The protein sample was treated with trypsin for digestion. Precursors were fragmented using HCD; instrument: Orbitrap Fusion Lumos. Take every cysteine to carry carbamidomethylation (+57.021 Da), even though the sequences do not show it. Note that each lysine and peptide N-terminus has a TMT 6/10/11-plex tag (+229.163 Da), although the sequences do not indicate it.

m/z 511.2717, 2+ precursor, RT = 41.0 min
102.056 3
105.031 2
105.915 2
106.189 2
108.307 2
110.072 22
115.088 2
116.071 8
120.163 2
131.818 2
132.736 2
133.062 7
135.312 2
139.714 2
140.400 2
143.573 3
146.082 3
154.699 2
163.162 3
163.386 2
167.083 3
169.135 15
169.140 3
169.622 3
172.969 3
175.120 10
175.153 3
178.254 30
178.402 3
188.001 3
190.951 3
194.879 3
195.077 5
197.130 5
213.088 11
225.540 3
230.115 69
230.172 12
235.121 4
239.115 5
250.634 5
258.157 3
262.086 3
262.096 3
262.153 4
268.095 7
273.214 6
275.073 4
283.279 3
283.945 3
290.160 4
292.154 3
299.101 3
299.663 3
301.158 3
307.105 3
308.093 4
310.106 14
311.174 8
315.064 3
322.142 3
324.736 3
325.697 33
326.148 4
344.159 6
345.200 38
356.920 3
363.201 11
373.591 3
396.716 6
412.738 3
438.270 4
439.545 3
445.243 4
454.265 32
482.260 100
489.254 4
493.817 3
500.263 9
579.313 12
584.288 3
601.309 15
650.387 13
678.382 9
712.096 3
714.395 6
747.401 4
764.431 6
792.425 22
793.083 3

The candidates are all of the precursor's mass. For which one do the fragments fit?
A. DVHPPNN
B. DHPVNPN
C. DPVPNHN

B, namely DHPVNPN. b and y ion matches: 5 for A, 10 for B and 3 for C.

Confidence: good, 95%
Annotated peaks:
H immonium	110.072
y1+	133.062
int(PV-CO)	169.135
int(PV)	197.130
y2-NH3+	213.088
y2+	230.115
intact tag	230.172
int(HP)	235.121
int(PVN)	311.174
y3-H2O+	326.148
y3+	344.159
b1+	345.200
b5++	396.716
b6++	445.243
a2+	454.265
b2+	482.260
b3+	579.313
a4+	650.387
b4+	678.382
a5+	764.431
b5+	792.425